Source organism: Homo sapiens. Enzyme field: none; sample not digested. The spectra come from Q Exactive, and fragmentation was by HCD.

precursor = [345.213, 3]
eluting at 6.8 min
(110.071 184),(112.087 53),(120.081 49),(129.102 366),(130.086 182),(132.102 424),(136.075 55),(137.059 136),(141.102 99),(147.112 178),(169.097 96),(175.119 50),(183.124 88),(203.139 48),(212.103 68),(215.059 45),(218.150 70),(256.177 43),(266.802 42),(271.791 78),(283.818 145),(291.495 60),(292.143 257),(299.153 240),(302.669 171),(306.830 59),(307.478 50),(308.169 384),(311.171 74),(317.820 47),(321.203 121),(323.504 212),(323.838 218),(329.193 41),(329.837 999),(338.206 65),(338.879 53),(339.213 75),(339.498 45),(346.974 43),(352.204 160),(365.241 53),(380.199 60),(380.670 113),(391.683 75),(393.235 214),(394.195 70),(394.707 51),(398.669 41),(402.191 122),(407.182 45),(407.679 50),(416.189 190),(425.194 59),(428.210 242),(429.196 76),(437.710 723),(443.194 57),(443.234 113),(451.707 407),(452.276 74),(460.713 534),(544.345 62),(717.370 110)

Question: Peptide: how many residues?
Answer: Residues: 9.

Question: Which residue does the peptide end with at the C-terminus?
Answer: K, that is, lysine.

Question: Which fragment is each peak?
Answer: imm H at 110.071, imm R-NH3 at 112.087, b2-NH3++ at 120.081, y1-H2O at 129.102, y1-NH3 at 130.086, y1 at 147.112, y2 at 218.150, b2 at 256.177, b5++ at 302.669, y6++ at 321.203, parent-H2O+++ at 339.213, b6++ at 352.204, a3 at 365.241, b3 at 393.235, y5 at 544.345

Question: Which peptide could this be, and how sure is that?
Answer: RVHPNVLAK (confidence 99%)